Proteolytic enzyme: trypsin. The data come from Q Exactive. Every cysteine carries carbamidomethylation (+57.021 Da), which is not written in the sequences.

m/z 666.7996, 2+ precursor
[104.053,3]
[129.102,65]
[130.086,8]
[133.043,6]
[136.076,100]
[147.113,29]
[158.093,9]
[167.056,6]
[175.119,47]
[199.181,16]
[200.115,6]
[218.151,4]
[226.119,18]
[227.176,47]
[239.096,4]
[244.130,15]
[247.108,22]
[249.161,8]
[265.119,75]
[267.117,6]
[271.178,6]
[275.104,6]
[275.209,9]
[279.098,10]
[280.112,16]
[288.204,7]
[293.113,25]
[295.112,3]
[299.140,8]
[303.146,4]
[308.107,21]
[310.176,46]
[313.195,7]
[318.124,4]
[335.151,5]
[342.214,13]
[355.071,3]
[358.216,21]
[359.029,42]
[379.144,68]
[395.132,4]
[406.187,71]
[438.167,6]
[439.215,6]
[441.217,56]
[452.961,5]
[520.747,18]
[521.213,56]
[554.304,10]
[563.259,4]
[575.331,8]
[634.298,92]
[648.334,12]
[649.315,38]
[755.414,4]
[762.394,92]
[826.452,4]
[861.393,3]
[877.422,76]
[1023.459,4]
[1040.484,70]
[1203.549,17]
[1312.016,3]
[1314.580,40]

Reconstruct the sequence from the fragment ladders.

A neutral mass of 1331.585 Da follows from the precursor at m/z 666.7996 with charge 2+.

y series from the C-terminal end, starting value H2O + H+ (19.018):
y1 175.119: +156.101 = R
y2 335.151: +160.032 = C(+57.02)
y3 406.187: +71.036 = A
y4 521.213: +115.026 = D
y5 634.298: +113.085 = L/I
y6 762.394: +128.096 = K
y7 877.422: +115.028 = D
y8 1040.484: +163.062 = Y
y9 1203.549: +163.065 = Y
The whole peptide (MH+) lies 129.04 above the last y ion, matching E

The peptide comes out as EYYDKLDACR, calculated mass 1331.582 Da. These steps cannot tell L from I.

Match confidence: 99%
Ion assignments: imm C(cam) 133.043, imm Y 136.076, y1-NH3+ 158.093, y1+ 175.119, internal DK 244.130, a2+ 265.119, b2-H2O+ 275.104, internal YD 279.098, b2+ 293.113, y2-NH3+ 318.124, y2+ 335.151, y3+ 406.187, b3-H2O+ 438.167, y7++ 439.215, y8++ 520.747, y4+ 521.213, y5+ 634.298, y6+ 762.394, y7+ 877.422, y8-NH3+ 1023.459, y8+ 1040.484, y9+ 1203.549